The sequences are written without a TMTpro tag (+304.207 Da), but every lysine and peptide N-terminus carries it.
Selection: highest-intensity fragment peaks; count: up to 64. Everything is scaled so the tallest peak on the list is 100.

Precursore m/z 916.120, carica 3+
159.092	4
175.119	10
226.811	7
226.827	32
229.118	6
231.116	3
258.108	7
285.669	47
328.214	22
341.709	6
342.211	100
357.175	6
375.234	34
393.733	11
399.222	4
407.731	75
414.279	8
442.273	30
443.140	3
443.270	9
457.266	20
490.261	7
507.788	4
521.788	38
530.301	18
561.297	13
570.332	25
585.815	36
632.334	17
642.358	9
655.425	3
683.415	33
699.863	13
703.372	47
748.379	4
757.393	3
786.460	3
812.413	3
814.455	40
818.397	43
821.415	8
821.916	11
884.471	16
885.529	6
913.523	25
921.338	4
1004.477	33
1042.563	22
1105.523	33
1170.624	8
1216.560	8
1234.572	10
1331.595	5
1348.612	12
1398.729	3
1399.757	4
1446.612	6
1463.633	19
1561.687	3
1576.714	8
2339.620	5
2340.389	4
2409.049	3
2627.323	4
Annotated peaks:
175.119 → y(1)
375.234 → y(3)
490.261 → y(4)
561.297 → y(5)
632.334 → y(6)
703.372 → y(7)
818.397 → y(8)
1004.477 → y(9)
1105.523 → y(10)
1234.572 → y(11)
1348.612 → y(12)
1463.633 → y(13)
1576.714 → y(14)
442.273 → b(1)
570.332 → b(2)
285.669 → b(2)^2
683.415 → b(3)
342.211 → b(3)^2
814.455 → b(4)
407.731 → b(4)^2
913.523 → b(5)
457.266 → b(5)^2
1042.563 → b(6)
521.788 → b(6)^2
1170.624 → b(7)
585.815 → b(7)^2
642.358 → b(8)^2
1398.729 → b(9)
821.415 → b(11)^2
1216.560 → y(11)-18
1331.595 → y(12)-17
1446.612 → y(13)-17
399.222 → b(4)-17^2
748.379 → b(10)-17^2
812.413 → b(11)-18^2
414.279 → a(1)
655.425 → a(3)
786.460 → a(4)
885.529 → a(5)
229.118 → internal VE
231.116 → internal MV
258.108 → internal EQ
357.175 → internal VEQ
159.092 → W immonium
821.916 → b(11)^2 M+1
Putative IDs:
1) HQLMVEQLDNETWDAAADTVR	almost certain, 99%
Theoretical neutral mass: 2745.3353 Da
Backbone bonds with an ion: 19 of 20

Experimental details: The sample was digested using trypsin. MS/MS acquired on Orbitrap Fusion Lumos.